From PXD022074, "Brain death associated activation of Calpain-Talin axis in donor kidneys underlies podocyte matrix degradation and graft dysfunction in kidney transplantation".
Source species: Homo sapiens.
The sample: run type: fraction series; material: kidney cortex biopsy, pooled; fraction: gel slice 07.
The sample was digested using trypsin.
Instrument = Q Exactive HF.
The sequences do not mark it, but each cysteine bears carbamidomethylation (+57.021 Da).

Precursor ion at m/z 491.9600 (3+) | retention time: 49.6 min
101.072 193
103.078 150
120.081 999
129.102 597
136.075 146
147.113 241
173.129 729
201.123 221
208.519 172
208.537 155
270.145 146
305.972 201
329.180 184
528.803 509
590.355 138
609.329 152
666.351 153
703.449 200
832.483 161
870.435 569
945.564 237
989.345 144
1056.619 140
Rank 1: LSSLQLELSKLDK, probability 90%
PTMs: none
Calculated mass: 1472.8450 Da
Error: +8.9 ppm
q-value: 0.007
Matched peaks:
- 101.072: Q immonium
- 129.102: y1-18
- 147.113: y1
- 173.129: a2
- 201.123: b2
- 270.145: b3-18
- 329.180: internal SLQ
- 528.803: y9-17^2
- 590.355: y5
- 832.483: y7
- 945.564: y8